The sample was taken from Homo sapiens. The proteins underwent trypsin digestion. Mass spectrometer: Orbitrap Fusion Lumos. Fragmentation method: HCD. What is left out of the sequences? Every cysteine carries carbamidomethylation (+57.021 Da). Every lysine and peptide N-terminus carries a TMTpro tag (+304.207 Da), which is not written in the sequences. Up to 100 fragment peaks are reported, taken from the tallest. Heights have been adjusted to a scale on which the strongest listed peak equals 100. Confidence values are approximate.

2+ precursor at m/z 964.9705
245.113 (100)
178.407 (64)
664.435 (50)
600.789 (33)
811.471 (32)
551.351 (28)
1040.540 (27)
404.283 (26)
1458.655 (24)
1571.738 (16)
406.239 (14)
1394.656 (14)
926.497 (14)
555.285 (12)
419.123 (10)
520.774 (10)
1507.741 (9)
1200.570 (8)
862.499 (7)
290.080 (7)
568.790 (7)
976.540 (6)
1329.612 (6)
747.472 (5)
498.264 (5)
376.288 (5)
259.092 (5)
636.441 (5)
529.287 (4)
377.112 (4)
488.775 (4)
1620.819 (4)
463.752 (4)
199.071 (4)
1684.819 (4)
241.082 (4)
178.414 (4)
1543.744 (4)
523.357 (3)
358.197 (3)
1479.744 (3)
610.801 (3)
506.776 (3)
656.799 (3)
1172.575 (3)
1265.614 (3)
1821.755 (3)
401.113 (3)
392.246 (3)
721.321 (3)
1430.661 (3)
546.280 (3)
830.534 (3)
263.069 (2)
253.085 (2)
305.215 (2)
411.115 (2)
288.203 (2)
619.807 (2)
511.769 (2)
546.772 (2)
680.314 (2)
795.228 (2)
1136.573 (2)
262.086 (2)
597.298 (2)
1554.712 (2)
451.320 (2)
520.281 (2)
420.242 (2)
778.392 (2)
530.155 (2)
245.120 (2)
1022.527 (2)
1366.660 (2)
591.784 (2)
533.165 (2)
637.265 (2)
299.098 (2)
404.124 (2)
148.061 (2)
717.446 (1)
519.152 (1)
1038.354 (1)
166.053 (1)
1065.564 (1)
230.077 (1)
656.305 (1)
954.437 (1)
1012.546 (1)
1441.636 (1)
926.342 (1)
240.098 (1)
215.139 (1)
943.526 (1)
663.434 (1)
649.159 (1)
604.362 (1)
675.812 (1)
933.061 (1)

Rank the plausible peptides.
VFIM(ox)DNCEELIPE
Match confidence: firm

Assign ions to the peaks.
148.061 [y1] | 245.113 [y2] | 358.197 [y3] | 404.283 [b1] | 551.351 [b2] | 664.435 [b3] | 811.471 [b4] | 926.497 [b5] | 1040.540 [b6] | 1200.570 [b7] | 1329.612 [b8] | 1458.655 [b9] | 1571.738 [b10] | 1684.819 [b11] | 747.472 [b4-CH4SO] | 862.499 [b5-CH4SO] | 976.540 [b6-CH4SO] | 1022.527 [b6-H2O] | 1136.573 [b7-CH4SO] | 1265.614 [b8-CH4SO] | 1394.656 [b9-CH4SO] | 1441.636 [b9-NH3] | 1507.741 [b10-CH4SO] | 1554.712 [b10-NH3] | 1620.819 [b11-CH4SO] | 376.288 [a1] | 523.357 [a2] | 636.441 [a3] | 1012.546 [a6] | 1172.575 [a7] | 1430.661 [a9] | 1543.744 [a10] | 230.077 [internal-DN] | 241.082 [internal-EE-H2O] | 259.092 [internal-EE] | 262.086 [internal-CE-CO] | 263.069 [internal-M(ox)D] | 290.080 [internal-CE] | 377.112 [internal-M(ox)DN] | 401.113 [internal-CEE-H2O] | 404.124 [internal-NCE] | 419.123 [internal-CEE] | 519.152 [internal-DNCE] | 533.165 [internal-NCEE] | 305.215 [cleaved tag]